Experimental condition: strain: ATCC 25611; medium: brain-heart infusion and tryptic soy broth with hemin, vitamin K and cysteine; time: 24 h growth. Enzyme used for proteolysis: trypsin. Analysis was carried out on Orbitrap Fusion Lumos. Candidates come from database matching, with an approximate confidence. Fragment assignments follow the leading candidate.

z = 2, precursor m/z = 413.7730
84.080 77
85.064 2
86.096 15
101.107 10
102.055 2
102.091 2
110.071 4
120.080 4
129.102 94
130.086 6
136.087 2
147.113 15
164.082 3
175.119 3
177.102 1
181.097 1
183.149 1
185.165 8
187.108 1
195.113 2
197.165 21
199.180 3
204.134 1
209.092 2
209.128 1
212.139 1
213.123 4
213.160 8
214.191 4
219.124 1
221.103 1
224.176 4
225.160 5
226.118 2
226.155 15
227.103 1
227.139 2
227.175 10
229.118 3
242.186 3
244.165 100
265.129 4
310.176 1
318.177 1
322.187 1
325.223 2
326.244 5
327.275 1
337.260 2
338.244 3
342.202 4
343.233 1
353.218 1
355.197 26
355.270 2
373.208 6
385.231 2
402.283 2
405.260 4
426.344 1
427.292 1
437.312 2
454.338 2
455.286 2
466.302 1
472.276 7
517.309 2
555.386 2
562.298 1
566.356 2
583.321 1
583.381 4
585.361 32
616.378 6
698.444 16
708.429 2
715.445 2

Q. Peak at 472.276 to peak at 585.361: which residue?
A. The gap is 113.085, which matches leucine or isoleucine (L/I), residue mass 113.084.

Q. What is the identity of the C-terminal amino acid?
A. That is lysine (K).

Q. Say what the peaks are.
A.
84.08  K-NH3 immonium
86.10  L/I immonium
101.11  a1
102.06  E immonium
129.10  y1-H2O
130.09  y1-NH3
147.11  y1
199.18  internal IL-CO
209.09  internal EP-H2O
214.19  a2
224.18  b2-H2O
225.16  b2-NH3
226.16  y2-H2O
227.10  internal EP
227.14  y2-NH3
227.18  internal IL
229.12  internal VE
242.19  b2
244.17  y2
326.24  internal ILV
327.28  a3
337.26  b3-H2O
338.24  b3-NH3
342.20  internal LVE
355.20  y3-H2O
355.27  b3
373.21  y3
405.26  prec-NH3++
426.34  a4
437.31  b4-NH3
454.34  b4
455.29  internal ILVE
472.28  y4
555.39  a5
566.36  b5-NH3
583.38  b5
585.36  y5
698.44  y6

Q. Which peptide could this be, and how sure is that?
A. KILVEPK
Match probability: 0.99
Probable second peptide in the scan: IVVDVKR, 2+, precursor 414.77. Ions: y1 175.12, b2 213.16, y3 402.28, y4 517.31, y5 616.38, y6 715.45